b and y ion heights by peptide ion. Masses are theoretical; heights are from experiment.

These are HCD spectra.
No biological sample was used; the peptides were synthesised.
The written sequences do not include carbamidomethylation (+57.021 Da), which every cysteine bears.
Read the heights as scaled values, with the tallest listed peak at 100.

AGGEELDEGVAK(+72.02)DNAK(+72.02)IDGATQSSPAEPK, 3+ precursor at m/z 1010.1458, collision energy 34
m=129.066 i=7 b2
m=147.113 i=13 y1
m=244.166 i=100 y2
m=444.173 i=17 b5
m=541.298 i=78 y5
m=557.257 i=14 b6
m=628.330 i=29 y6
m=715.362 i=37 y7
m=843.421 i=12 y8
m=858.348 i=8 b9
m=944.468 i=27 y9
m=957.416 i=15 b10
m=1015.505 i=12 y10
m=1028.453 i=11 b11
m=1072.527 i=40 y11
m=1187.554 i=94 y12
m=1300.638 i=42 y13
m=1500.754 i=13 y14
m=1528.676 i=22 b15

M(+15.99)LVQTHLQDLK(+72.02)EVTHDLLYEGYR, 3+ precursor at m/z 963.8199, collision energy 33
m=175.119 i=70 y1
m=261.127 i=72 b2
m=338.182 i=8 y2
m=360.195 i=68 b3
m=395.204 i=52 y3
m=488.254 i=10 b4
m=524.246 i=12 y4
m=541.769 i=13 b9++
m=583.285 i=42 y9++
m=589.301 i=8 b5
m=633.809 i=22 y10++
m=683.344 i=14 y11++
m=687.310 i=44 y5
m=698.369 i=13 b11++
m=726.360 i=8 b6
m=762.890 i=10 b12++
m=800.394 i=42 y6
m=839.444 i=9 b7
m=847.923 i=9 y13++
m=904.465 i=27 y14++
m=913.478 i=82 y7
m=931.477 i=8 b15++
m=988.991 i=11 b16++
m=1026.008 i=23 y16++
m=1028.505 i=89 y8
m=1082.530 i=37 b9
m=1082.550 i=37 y17++
m=1151.079 i=43 y18++
m=1165.564 i=69 y9
m=1195.614 i=29 b10
m=1201.603 i=27 y19++
m=1265.632 i=25 y20++
m=1266.611 i=100 y10
m=1315.167 i=16 y21++
m=1365.680 i=41 y11
m=1395.730 i=9 b11
m=1494.722 i=35 y12
m=1694.838 i=10 y13

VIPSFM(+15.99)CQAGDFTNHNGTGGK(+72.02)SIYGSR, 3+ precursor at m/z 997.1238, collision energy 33
m=175.119 i=45 y1
m=213.160 i=31 b2
m=319.172 i=43 y3
m=482.236 i=45 y4
m=682.352 i=33 y6
m=703.345 i=41 y13++
m=884.424 i=22 y16++
m=939.489 i=21 y8
m=970.448 i=46 y18++
m=996.511 i=69 y9
m=1005.967 i=35 y19++
m=1097.559 i=16 y10
m=1154.580 i=98 y11
m=1268.623 i=100 y12
m=1405.682 i=48 y13
m=1519.725 i=18 y14

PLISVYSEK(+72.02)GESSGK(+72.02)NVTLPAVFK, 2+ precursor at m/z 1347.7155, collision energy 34
m=147.113 i=8 y1
m=211.144 i=61 b2
m=294.181 i=29 y2
m=324.228 i=25 b3
m=393.250 i=35 y3
m=411.260 i=21 b4
m=464.287 i=6 y4
m=510.329 i=7 b5
m=561.340 i=100 y5
m=673.392 i=9 b6
m=674.424 i=14 y6
m=775.471 i=18 y7
m=874.540 i=5 y8
m=889.467 i=6 b8
m=988.583 i=10 y9
m=1089.583 i=4 b9
m=1245.720 i=4 y11
m=1419.784 i=6 y13
m=1605.848 i=11 y15
m=1805.964 i=3 y16

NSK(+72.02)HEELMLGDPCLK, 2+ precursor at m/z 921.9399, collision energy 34
m=147.113 i=41 y1
m=202.082 i=19 b2
m=260.197 i=58 y2
m=402.198 i=69 b3
m=539.257 i=54 b4
m=668.300 i=70 b5
m=797.342 i=95 b6
m=910.427 i=100 b7
m=1041.467 i=75 b8
m=1154.551 i=40 b9
m=1211.573 i=19 b10
m=1326.599 i=75 b11

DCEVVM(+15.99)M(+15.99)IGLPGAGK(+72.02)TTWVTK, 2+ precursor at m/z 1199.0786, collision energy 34
m=147.113 i=15 y1
m=248.160 i=18 y2
m=533.308 i=15 y4
m=1217.652 i=100 y11

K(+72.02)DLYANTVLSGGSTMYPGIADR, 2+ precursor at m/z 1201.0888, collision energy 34
m=175.119 i=67 y1
m=290.146 i=17 y2
m=361.183 i=36 y3
m=474.267 i=8 y4
m=531.289 i=11 y5
m=628.341 i=100 y6
m=791.405 i=27 y7

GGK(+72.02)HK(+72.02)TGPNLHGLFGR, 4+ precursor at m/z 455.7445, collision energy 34
m=115.050 i=6 b2
m=175.119 i=14 y1
m=232.140 i=7 y2
m=315.166 i=8 b3
m=326.674 i=2 b5++
m=337.523 i=4 y9+++
m=343.690 i=26 y6++
m=356.530 i=1 y10+++
m=377.198 i=11 b6++
m=379.209 i=20 y3
m=400.232 i=6 y7++
m=405.709 i=1 b7++
m=452.225 i=8 b4
m=454.235 i=2 b8++
m=457.254 i=8 y8++
m=492.293 i=12 y4
m=502.604 i=3 y13+++
m=505.780 i=21 y9++
m=511.257 i=2 b9++
m=530.279 i=2 b14+++
m=534.291 i=17 y10++
m=549.314 i=100 y5
m=567.799 i=2 b10++
m=569.309 i=2 y14+++
m=584.815 i=7 y11++
m=652.341 i=6 b5
m=684.873 i=2 y12++
m=686.373 i=52 y6
m=753.389 i=4 b6
m=753.402 i=4 y13++
m=799.457 i=10 y7
m=810.410 i=4 b7
m=907.463 i=2 b8
m=913.500 i=10 y8
m=1010.553 i=1 y9
m=1021.506 i=3 b9
m=1067.574 i=4 y10
m=1168.622 i=2 y11

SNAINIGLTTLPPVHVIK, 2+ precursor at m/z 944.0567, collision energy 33
m=147.113 i=5 y1
m=202.082 i=34 b2
m=260.197 i=3 y2
m=273.119 i=60 b3
m=359.265 i=2 y3
m=386.203 i=11 b4
m=496.324 i=13 y4
m=500.246 i=13 b5
m=502.319 i=5 y9++
m=613.330 i=10 b6
m=670.352 i=4 b7
m=692.445 i=7 y6
m=789.498 i=100 y7
m=902.582 i=8 y8
m=1003.630 i=11 y9
m=1104.678 i=21 y10
m=1217.762 i=5 y11
m=1274.783 i=43 y12
m=1387.867 i=9 y13
m=1501.910 i=11 y14

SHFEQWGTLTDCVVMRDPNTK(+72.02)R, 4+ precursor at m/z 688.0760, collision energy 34
m=175.119 i=30 y1
m=225.098 i=42 b2
m=372.167 i=20 b3
m=375.235 i=3 y2
m=476.283 i=2 y3
m=479.757 i=7 y7++
m=487.212 i=3 b8++
m=501.209 i=18 b4
m=545.277 i=15 y8++
m=594.811 i=38 y9++
m=629.268 i=32 b5
m=644.346 i=18 y10++
m=687.378 i=100 y5
m=802.405 i=5 y6
m=815.347 i=12 b6
m=842.402 i=8 y20+++
m=872.369 i=11 b7
m=967.975 i=12 y16++
m=973.416 i=11 b8
m=1086.500 i=3 b9
m=1089.547 i=4 y8

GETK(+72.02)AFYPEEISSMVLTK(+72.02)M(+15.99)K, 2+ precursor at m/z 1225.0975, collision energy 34
m=147.113 i=27 y1
m=187.071 i=35 b2
m=288.119 i=35 b3
m=294.148 i=60 y2
m=488.235 i=19 b4
m=494.264 i=48 y3
m=595.312 i=100 y4
m=708.396 i=77 y5
m=807.464 i=34 y6
m=938.505 i=22 y7
m=1025.537 i=24 y8
m=1112.569 i=27 y9

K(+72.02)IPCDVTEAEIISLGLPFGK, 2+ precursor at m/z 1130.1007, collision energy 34
m=147.113 i=4 y1
m=204.134 i=15 y2
m=314.207 i=9 b2
m=351.203 i=12 y3
m=448.255 i=100 y4
m=561.340 i=9 y5
m=618.361 i=18 y6
m=731.445 i=9 y7
m=785.386 i=1 b6
m=818.477 i=27 y8
m=924.974 i=2 y17++
m=931.561 i=14 y9
m=1044.645 i=11 y10
m=1173.688 i=9 y11
m=1244.725 i=14 y12
m=1373.767 i=9 y13
m=1474.815 i=12 y14
m=1573.884 i=4 y15
m=1688.911 i=4 y16